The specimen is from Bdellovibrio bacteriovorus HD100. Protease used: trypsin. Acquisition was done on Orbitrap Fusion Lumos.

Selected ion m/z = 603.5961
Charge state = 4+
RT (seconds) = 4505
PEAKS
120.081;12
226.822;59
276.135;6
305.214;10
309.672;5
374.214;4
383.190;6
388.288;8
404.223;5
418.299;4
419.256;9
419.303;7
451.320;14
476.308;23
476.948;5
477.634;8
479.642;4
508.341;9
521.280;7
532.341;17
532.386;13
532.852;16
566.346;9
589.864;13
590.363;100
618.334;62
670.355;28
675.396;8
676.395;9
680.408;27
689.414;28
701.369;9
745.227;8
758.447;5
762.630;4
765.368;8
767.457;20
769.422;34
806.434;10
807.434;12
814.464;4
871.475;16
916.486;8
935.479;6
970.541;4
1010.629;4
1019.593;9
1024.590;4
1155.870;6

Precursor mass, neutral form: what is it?
2410.355 Da. Working: subtract the proton mass 1.00728 from the m/z, then multiply by 4.

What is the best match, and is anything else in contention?
#1 [TMTpro]-K[TMTpro]VDIDPTVGLM[Oxidation]PFQAR, 99%

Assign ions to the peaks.
590.36 b5²⁺; 618.33 y5; 689.41 b7²⁺; 680.41 b7-H2O²⁺; 476.31 b3²⁺; 767.46 b9²⁺; 871.48 y8-CH4SO; 532.85 b4²⁺; 120.08 immonium F; 305.21 tag ion; 701.37 y6-CH4SO; 765.37 y6; 521.28 y4; 383.19 y6²⁺; 276.14 int FQ; 935.48 y8; 758.45 b9-H2O²⁺; 309.67 y5²⁺; 374.21 y3; 970.54 y9-CH4SO

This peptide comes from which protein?
Succinate--CoA ligase [ADP-forming] subunit beta (sucC, Q6MGW1), residues 146 to 161.

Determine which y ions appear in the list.
y3, y4, y5, y6 and y8.